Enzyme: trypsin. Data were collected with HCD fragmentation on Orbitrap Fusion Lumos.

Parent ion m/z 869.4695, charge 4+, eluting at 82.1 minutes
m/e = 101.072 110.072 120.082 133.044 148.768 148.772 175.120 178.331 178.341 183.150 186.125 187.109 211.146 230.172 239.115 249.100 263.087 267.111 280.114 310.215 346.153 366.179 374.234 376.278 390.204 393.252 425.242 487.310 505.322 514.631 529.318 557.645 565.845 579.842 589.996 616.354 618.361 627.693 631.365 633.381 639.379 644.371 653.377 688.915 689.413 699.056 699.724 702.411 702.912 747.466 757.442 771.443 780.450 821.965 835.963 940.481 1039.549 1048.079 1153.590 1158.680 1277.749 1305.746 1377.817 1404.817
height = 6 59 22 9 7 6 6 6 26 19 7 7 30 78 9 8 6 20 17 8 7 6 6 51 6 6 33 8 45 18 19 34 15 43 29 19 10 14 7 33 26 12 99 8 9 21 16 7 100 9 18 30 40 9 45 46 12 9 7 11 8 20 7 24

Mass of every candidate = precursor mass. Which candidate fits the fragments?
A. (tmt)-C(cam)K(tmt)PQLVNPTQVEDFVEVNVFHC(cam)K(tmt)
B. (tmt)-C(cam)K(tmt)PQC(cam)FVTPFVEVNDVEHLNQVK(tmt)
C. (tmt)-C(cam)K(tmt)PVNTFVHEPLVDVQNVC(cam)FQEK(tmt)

Option C: (tmt)-C(cam)K(tmt)PVNTFVHEPLVDVQNVC(cam)FQEK(tmt). Number of matched b and y ions: 4 for A, 5 for B and 25 for C.

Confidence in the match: 99%
Assigned peaks: 702.912 b8(2+), 653.377 b7(2+), 230.172 intact tag, 110.072 H immonium, 376.278 y1, 940.481 y5, 505.322 y2, 835.963 b10(2+), 579.842 b6(2+), 780.450 y4, 557.645 b10(3+), 633.381 y3, 425.242 int. PLVD, 771.443 b9(2+), 211.146 int. PL, 589.996 b11(3+), 1404.817 b8, 120.082 F immonium, 699.056 b14(3+), 267.111 int. HE, 1305.746 b7, 183.150 int. PL-28, 616.354 y3-17, 529.318 b5(2+), 514.631 b9(3+), 627.693 b12(3+), 644.371 b7-18(2+), 1039.549 y6, 1158.680 b6, 133.044 C(cam) immonium, 1048.079 b14(2+), 747.466 b2, 239.115 int. HE-28, 249.100 int. HE-18, 487.310 y2-18, 310.215 int. PLV, 1277.749 a7, 1153.590 y7, 390.204 b1, 374.234 b2(2+), 366.179 int. VHE, 101.072 Q immonium